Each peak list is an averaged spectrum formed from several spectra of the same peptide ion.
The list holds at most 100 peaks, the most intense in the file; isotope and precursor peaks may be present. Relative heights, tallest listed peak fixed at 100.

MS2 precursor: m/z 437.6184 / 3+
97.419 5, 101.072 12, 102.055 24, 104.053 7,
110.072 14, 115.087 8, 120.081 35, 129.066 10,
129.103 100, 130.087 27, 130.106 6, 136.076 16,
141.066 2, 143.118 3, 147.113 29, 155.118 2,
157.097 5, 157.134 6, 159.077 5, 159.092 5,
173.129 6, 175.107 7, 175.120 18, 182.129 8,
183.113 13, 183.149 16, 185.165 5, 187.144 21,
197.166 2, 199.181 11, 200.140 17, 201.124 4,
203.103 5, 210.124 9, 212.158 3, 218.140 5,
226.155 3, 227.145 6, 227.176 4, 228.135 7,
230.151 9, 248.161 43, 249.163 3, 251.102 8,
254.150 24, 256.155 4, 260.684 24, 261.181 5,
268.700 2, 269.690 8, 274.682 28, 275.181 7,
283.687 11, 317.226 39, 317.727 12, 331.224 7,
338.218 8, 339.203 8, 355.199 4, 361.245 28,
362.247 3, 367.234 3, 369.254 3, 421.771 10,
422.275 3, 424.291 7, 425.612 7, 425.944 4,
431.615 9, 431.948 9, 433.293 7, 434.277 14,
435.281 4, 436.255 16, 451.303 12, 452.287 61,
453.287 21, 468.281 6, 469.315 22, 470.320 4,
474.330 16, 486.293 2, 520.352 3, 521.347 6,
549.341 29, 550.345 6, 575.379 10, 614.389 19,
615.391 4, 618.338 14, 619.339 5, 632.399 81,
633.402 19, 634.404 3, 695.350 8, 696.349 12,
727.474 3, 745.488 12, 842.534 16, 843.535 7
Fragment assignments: y1 +K (147.113) | y2 +T (248.161) | y3 +L (361.245) | y4 +L (474.330) | y5 +T (575.379) | y6 +G (632.399) | y7 +L (745.488) | y8 +P (842.534) | y8++ (421.771) | b2 +QV (228.135) | b4 +KI (469.315) | b5++ +P (283.687) | y1-H2O (129.103) | y1-NH3 (130.087) | y2-H2O (230.151) | y6-H2O (614.389) | y7-H2O (727.474) | b2-H2O (210.124) | b3-H2O (338.218) | b3-NH3 (339.203) | b4-H2O (451.303) | b4-NH3 (452.287) | b4-H2O++ (226.155) | b5-NH3 (549.341) | b5-H2O++ (274.682) | b6-H2O++ (331.224) | a1 (101.072) | a2 (200.140) | parent-H2O+++ (431.615) | internal GT-H2O (141.066) | internal GT (159.077) | internal LL-CO (199.181) | internal LL (227.176) | y1-H2O 13C (130.106) | y2 13C (249.163) | b5-H2O++ 13C (275.181) | y3 13C (362.247) | y8++ 13C (422.275) | parent-H2O+++ 13C (431.948) | b4-NH3 13C (453.287) | b4 13C (470.320) | b5-NH3 13C (550.345) | y6-H2O 13C (615.391) | y6 13C (633.402) | y6 13C2 (634.404) | y8 13C (843.535)
Putative IDs:
  QVKIPLGTLLTK - 99%
Modified residues: none
Monoisotopic mass: 1309.8333 Da
Explained intensity: 60%
Backbone bonds with an ion: 9 of 11
Organism: Escherichia coli

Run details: Sample origin: Escherichia coli. Fragmentation type: HCD.